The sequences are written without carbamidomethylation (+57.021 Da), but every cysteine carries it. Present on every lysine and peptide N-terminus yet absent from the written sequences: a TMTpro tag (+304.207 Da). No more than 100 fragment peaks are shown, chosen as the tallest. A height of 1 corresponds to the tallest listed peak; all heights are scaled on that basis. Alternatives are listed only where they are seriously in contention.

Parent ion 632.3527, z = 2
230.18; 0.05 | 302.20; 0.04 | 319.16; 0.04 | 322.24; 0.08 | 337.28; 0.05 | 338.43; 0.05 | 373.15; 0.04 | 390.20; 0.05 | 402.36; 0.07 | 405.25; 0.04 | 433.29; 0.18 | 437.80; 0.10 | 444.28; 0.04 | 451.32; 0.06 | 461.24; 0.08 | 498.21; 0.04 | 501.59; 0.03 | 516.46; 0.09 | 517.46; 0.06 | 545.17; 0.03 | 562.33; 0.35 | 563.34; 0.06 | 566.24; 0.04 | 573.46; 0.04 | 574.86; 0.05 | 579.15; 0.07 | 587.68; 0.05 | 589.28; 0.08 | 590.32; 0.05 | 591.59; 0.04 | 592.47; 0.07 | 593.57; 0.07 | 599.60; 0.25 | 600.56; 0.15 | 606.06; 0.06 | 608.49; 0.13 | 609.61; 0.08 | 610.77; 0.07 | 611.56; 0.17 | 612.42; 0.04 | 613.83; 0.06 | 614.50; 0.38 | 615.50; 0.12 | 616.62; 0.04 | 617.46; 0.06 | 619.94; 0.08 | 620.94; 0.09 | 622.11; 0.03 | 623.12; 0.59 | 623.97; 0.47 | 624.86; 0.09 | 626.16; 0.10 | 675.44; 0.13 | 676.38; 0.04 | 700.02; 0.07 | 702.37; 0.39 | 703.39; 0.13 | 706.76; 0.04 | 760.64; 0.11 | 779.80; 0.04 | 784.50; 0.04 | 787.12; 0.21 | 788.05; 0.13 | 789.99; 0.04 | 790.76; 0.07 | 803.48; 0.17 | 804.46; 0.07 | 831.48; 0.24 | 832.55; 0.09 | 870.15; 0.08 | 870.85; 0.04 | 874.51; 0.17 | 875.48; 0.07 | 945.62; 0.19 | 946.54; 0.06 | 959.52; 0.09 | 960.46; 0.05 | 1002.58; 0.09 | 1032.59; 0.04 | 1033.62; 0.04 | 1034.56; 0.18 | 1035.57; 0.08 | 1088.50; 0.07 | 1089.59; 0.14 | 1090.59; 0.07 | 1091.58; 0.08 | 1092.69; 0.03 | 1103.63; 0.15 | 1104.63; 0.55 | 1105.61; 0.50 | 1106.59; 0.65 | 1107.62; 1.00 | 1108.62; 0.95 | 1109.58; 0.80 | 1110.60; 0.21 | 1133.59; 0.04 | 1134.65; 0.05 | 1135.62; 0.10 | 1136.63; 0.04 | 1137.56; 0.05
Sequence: QELQAAGSR
Probability correct: 0.99
Elemental formula: C46[13C]7H91N15[15N]2O18 | Monoisotopic mass: 1262.6904 Da | Precursor error: +0.4 ppm | Explained intensity: 26% | Cleavages seen: 8 of 8 | Protein's organism: Homo sapiens | Stretches of unproven order: none
What each peak is: y3 at 319.16 | y4 at 390.20 | y5 at 461.24 | y6 at 589.28 | y7 at 702.37 | y8 at 831.48 | b1 at 433.29 | b2 at 562.33 | b3 at 675.44 | b4 at 803.48 | b5 at 874.51 | b6 at 945.62 | b7 at 1002.58 | b8 at 1089.59 | y3-NH3 at 302.20 | y4-NH3 at 373.15 | y5-NH3 at 444.28 | a1 at 405.25 | precursor-H2O²⁺ at 623.12 | b2 13C at 563.34 | b3 13C at 676.38 | y7 13C at 703.39 | b4 13C at 804.46 | y8 13C at 832.55 | b5 13C at 875.48 | b6 13C at 946.54 | b8 13C at 1090.59

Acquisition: In terms of species, the sample is from Homo sapiens. Conditions of this sample: strain: HEK293A; material: cells; extract: streptavidin pulldown of biotinylated proteins; multiplexed conditions: Galphaq(Q209L)-TurboID, Galphaq(wild type)-TurboID, TurboID-CaaX control. Digestion: trypsin. Mass spectrometer: Orbitrap Fusion. Fragmentation method: CID. MS2 resolution: low (0.5 m/z tolerance).